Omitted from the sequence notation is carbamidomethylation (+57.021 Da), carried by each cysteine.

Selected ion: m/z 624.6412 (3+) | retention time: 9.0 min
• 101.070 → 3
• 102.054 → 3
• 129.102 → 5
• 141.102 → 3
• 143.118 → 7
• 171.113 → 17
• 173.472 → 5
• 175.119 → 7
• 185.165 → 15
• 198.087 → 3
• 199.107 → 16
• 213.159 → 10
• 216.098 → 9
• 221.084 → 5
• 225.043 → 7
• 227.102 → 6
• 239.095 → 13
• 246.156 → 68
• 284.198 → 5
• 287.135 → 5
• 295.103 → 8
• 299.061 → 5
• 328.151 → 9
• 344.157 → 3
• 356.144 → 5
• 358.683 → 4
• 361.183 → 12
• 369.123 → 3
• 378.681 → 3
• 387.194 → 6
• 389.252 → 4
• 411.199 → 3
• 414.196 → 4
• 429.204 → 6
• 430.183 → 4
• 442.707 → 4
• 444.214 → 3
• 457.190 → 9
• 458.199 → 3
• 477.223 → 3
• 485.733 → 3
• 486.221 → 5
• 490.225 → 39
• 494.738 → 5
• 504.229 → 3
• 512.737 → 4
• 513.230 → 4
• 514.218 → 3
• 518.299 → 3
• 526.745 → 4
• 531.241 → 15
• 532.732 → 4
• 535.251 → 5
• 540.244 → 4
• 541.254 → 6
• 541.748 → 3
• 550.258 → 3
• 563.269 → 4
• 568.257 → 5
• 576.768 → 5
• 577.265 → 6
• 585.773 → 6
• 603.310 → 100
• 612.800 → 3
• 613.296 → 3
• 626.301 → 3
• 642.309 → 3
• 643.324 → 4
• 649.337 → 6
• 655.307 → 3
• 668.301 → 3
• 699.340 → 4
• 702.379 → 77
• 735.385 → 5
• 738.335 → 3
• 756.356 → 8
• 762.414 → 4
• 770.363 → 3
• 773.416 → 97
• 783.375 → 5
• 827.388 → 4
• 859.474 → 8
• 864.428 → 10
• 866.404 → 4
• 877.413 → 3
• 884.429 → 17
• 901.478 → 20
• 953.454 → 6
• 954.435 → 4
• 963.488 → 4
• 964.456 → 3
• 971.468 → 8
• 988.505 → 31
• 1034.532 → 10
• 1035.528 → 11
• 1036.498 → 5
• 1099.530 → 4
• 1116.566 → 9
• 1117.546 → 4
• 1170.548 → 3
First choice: TPEEGK[GG]QSQAVIEDAR
Match probability: 0.99
PTMs: a diglycine remnant of ubiquitin on K6
Elemental formula: C76H126N24O31
Precursor mass error: -0.2 ppm
Bond coverage: 14 of 15
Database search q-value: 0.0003
Stretches of unproven order: T1-P2
Fragment matches:
101.070,Imm-Q
102.054,Imm-E
171.113,a2
175.119,y1
185.165,int(VI-CO)
198.087,int(QS-H2O)
199.107,b2
213.159,int(VI)
216.098,int(QS)
227.102,int(PE)
246.156,y2
284.198,int(AVI)
287.135,int(SQA)
328.151,b3
344.157,y3-NH3
356.144,int(PEE)
361.183,y3
378.681,b6++
442.707,b7++
457.190,b4
477.223,b8-H2O++
486.221,b8++
490.225,y4
514.218,b5
541.254,b9-H2O++
550.258,b9++
576.768,b10-H2O++
577.265,b10-NH3++
585.773,b10++
603.310,y5
626.301,b11-H2O++
655.307,int(PEEGK[GG])
702.379,y6
738.335,b6-H2O
756.356,b6
773.416,y7
866.404,b7-H2O
877.413,y15-NH3++
901.478,y8
988.505,y9
1099.530,y10-NH3
1116.566,y10
1170.548,b10

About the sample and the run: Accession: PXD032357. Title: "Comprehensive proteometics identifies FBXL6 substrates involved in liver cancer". Sample organism: Mus musculus. Conditions of this sample: material: liver tissue; health: hepatocellular carcinoma. Protein cleavage by trypsin. Instrument: Orbitrap Fusion (fragmentation by HCD).